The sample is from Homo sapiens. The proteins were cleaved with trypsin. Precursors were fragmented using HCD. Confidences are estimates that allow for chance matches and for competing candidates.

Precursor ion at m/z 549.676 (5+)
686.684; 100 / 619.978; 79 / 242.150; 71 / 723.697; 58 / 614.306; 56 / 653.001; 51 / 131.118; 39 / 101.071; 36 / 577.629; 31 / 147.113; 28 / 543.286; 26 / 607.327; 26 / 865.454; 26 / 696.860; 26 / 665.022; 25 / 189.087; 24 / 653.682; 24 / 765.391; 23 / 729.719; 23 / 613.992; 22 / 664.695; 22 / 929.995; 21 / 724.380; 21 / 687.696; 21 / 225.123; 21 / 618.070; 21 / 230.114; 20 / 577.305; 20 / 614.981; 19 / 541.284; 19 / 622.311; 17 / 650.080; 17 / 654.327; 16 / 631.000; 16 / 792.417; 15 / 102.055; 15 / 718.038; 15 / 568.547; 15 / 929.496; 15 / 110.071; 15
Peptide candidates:
1. LQESTQTVQSLHGSSRALSNSN[Deamidated]RDK, very weak
2. LQESTQTVQSLHGSSRALSN[Deamidated]SNRDK, very weak
3. LQESTQTVQ[Deamidated]SLHGSSRALSNSNRDK, very weak
4. LQESTQ[Deamidated]TVQSLHGSSRALSNSNRDK, very weak
Fragment ions for the first candidate: 147.113 y_1, 619.978 y_17+++, 653.001 y_18+++, 686.684 y_19+++, 242.150 b_2, 225.123 b_2-NH3, 101.071 immonium Q, 102.055 immonium E, 110.071 immonium H